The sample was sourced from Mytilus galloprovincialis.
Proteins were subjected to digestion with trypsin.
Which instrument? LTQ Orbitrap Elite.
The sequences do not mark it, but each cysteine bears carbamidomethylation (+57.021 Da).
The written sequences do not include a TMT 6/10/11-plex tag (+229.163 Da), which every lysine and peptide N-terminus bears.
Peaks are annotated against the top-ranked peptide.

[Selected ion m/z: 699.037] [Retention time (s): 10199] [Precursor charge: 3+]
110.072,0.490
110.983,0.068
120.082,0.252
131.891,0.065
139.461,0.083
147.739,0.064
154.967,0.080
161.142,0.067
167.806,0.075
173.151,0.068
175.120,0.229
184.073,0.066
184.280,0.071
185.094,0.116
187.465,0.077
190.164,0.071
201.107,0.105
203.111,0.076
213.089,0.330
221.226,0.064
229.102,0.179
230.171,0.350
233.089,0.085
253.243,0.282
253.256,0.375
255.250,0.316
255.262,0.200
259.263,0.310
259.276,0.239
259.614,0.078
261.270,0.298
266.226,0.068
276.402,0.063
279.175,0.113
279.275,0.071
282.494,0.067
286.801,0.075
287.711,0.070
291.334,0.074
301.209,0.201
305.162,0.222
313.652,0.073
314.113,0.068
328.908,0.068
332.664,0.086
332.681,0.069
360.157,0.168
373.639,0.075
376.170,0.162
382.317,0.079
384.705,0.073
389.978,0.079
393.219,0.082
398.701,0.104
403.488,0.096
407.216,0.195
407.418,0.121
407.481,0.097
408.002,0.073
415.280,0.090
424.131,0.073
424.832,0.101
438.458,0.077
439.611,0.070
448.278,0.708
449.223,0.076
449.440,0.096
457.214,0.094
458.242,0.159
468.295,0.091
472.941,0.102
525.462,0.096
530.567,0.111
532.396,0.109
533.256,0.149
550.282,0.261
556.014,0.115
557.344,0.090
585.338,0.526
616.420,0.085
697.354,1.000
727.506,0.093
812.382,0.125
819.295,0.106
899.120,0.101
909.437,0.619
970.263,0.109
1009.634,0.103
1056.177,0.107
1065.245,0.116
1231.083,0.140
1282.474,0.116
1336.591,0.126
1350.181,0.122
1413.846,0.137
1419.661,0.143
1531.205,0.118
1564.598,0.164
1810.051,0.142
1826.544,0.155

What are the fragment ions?
110.072 -> imm H, 120.082 -> imm F, 175.120 -> y1, 230.171 -> cleaved tag, 301.209 -> b1, 305.162 -> y2-NH3, 360.157 -> int(PDF), 376.170 -> int(FPM), 398.701 -> b5-NH3++, 407.216 -> b5++, 448.278 -> b2, 457.214 -> int(PDFP), 533.256 -> y4-NH3, 550.282 -> y4, 557.344 -> a3, 585.338 -> b3, 697.354 -> y5, 812.382 -> y6, 909.437 -> y7

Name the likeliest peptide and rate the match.
AFHNNFIIPDFPMFR
Confidence in the match: near certain

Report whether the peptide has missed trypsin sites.
No site was missed.

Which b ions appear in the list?
b1, b2, b3 and b5.

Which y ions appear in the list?
y1, y4, y5, y6 and y7.